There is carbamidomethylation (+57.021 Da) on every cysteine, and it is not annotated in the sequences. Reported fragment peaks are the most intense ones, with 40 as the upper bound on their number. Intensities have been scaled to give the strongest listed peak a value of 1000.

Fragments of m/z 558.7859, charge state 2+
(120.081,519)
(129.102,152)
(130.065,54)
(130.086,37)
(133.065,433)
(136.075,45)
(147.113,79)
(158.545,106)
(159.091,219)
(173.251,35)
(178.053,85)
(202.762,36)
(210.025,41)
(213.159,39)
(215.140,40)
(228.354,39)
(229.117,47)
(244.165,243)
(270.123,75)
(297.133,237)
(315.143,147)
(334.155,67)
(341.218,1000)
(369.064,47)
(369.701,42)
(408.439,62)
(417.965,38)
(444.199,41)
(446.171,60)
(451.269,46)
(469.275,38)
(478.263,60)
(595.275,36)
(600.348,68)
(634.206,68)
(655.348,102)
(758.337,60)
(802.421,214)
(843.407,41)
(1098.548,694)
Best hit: QWFWQPPK
Confidence: 99%
Elemental formula: C57H73N13O11
Calculated monoisotopic mass: 1115.5553 Da
Matched intensity: 57%
Bonds covered: 6 of 7
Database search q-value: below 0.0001
Source protein: Oligopeptide transport ATP-binding protein OppF (oppF, P77737)
Residues: 28-35
Taxon: Escherichia coli
Order not shown by the fragments: Q1-W2
Peak assignments: 120.081: Imm-F, 129.102: y1-H2O, 130.086: y1-NH3, 147.113: y1, 159.091: Imm-W, 244.165: y2, 297.133: b2-H2O, 315.143: b2, 334.155: int. WF, 341.218: y3, 444.199: b3-H2O, 469.275: y4, 655.348: y5, 758.337: b5-H2O, 802.421: y6

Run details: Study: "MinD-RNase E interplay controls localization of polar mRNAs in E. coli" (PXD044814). This one is from Escherichia coli. Sample conditions: strain: chi1488 (minicell-producing); material: minicells (cell poles); extract: anti-GFP pull-down of MS2-GFP-bound RNA, on-bead tryptic digest. enzyme=trypsin. The instrument used was Q Exactive Plus. The peak lists were processed by MaxQuant, which moves fragments of known charge to their 1+ m/z.